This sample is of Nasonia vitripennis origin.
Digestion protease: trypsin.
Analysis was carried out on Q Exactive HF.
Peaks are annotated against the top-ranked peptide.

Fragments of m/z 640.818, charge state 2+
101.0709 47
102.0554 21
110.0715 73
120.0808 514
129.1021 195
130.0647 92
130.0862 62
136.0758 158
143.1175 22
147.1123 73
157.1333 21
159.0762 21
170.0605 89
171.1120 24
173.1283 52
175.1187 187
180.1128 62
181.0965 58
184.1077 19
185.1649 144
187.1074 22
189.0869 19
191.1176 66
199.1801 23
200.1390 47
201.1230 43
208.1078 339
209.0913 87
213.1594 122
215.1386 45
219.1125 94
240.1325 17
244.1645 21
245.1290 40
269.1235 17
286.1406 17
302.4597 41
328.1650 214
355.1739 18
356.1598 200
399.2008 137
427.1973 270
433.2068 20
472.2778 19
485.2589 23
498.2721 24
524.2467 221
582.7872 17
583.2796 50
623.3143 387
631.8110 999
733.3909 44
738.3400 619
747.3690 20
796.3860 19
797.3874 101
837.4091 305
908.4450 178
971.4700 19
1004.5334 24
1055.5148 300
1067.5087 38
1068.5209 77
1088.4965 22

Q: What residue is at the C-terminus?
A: It is arginine (R).

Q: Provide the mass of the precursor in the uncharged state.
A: (m/z − 1.00728) × 2 = 1279.621 Da.

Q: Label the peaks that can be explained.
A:
- 175.1187: y1
- 524.2467: y4
- 623.3143: y5
- 738.3400: y6
- 837.4091: y7
- 908.4450: y8
- 1055.5148: y9
- 208.1078: b2-H2O
- 209.0913: b2-NH3
- 355.1739: b3-H2O
- 356.1598: b3-NH3
- 427.1973: b4-NH3
- 797.3874: b8-NH3
- 1088.4965: b10-H2O
- 101.0709: a1
- 631.8110: parent-H2O++
- 143.1175: int(AV-CO)
- 171.1120: int(AV)
- 191.1176: int(FA-CO)
- 219.1125: int(FA)
- 245.1290: int(PF)
- 286.1406: int(AVD)
- 433.2068: int(FAVD)
- 102.0554: imm E
- 120.0808: imm F
- 136.0758: imm Y

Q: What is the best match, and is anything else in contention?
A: QPFAVDVGYER
Estimated probability: 0.99

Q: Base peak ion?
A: The annotation at m/z 631.8110 is parent-H2O++, which stands for the whole peptide after loss of water.

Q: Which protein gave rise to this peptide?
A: Actin-related protein 3 (100124233, A0A7M7HC94), residues 263 to 273.

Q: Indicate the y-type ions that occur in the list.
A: y1, y4, y5, y6, y7, y8 and y9.

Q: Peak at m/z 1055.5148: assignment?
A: Ion y9 is the peak at m/z 1055.5148: the last 9 residues (FAVDVGYER), charge 1+.